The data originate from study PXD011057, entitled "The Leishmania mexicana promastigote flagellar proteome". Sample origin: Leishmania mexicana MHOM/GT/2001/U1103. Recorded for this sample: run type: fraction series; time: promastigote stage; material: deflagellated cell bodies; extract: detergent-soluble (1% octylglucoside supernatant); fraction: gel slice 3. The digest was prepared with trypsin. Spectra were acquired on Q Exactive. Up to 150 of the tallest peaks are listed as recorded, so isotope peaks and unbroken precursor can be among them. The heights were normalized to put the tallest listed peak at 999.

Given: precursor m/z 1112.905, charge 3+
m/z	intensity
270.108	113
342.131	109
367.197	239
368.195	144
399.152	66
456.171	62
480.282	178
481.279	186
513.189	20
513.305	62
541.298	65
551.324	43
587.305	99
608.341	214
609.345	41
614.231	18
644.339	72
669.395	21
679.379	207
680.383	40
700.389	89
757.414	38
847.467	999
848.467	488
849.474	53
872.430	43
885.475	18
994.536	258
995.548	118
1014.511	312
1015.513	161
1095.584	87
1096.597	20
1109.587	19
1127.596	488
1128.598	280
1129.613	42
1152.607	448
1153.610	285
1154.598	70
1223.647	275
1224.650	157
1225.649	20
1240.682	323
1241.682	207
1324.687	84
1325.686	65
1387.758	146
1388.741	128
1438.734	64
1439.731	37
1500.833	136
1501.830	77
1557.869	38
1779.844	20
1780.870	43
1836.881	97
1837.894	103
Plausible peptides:
1. GVVDGLKSEEIIFLGPDENTAGTFPAAGALYGK - 0.99
Intensity explained: 92%
Backbone bonds with an ion: 21 of 32
Taxon: Leishmania mexicana
Interpreted peaks: y9 at 847.467 | y9 isotope at 848.467 | b11 at 1127.596 | y12 at 1152.607 | b12 at 1240.682 | b10 at 1014.511 | y12 isotope at 1153.610 | b11 isotope at 1128.598 | y13 at 1223.647 | y10 at 994.536 | y3 at 367.197 | y6 at 608.341 | y7 at 679.379 | b12 isotope at 1241.682 | int. PAAGAL at 481.279 | y4 at 480.282 | b10 isotope at 1015.513 | y13 isotope at 1224.650 | b13 at 1387.758 | int. PAAGA at 368.195 | b14 at 1500.833 | y10 isotope at 995.548 | int. GPD at 270.108 | int. PDE at 342.131 | y19 isotope at 1837.894 | y19 at 1836.881 | y11 at 1095.584 | y14 at 1324.687 | b14 isotope at 1501.830 | int. GPDE at 399.152 | y14 isotope at 1325.686 | b6 at 541.298 | y15 at 1438.734 | a6 at 513.305 | int. PDEN at 456.171 | y9 2nd isotope at 849.474 | y5 at 551.324 | y6 isotope at 609.345 | y7 isotope at 680.383 | b15 at 1557.869 | y15 isotope at 1439.731 | b7 at 669.395 | y13 2nd isotope at 1225.649 | y18 at 1779.844 | y11 isotope at 1096.597 | b11-H2O at 1109.587 | b9 at 885.475